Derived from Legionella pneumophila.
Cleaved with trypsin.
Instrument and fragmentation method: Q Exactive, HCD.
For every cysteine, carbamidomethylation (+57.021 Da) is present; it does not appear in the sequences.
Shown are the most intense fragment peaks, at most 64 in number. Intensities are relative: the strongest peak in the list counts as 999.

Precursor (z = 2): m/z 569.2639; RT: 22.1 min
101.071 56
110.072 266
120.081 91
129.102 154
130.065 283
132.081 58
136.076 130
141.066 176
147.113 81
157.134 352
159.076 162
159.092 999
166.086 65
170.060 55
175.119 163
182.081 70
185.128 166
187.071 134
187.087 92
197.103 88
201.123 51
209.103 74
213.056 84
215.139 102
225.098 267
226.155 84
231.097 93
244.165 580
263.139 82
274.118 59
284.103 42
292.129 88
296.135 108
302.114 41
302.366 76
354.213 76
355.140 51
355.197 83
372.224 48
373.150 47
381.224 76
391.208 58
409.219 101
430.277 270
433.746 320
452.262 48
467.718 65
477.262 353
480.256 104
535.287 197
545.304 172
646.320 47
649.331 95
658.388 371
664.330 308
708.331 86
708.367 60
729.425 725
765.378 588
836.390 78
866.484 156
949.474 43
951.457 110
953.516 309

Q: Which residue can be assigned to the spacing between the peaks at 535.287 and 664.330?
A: With a residue mass of 129.043, glutamate (E) matches the gap of 129.043.

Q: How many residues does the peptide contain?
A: It contains 9 residues.

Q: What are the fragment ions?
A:
- y1, 147.11
- y2, 244.17
- y3, 372.22
- y4, 535.29
- y5, 664.33
- y6, 765.38
- y7, 951.46
- b2, 187.07
- b3, 373.15
- y1-H2O, 129.10
- y2-H2O, 226.16
- y3-H2O, 354.21
- y3-NH3, 355.20
- y5-H2O, 646.32
- y7-NH3^2, 467.72
- b3-H2O, 355.14
- a2, 159.08
- imm Q, 101.07
- imm Y, 136.08
- imm W, 159.09

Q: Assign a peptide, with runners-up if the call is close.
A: ADWTEYQPK
Reliability: firm
Close rivals: none in contention
Probably co-isolated: AISHALDALAR [z=2] - y1 175.12, b2 185.13, b4 409.22, y4 430.28, b5 480.26, y5 545.30, y6 658.39, b7 708.37, y7 729.43, y8 866.48, y9 953.52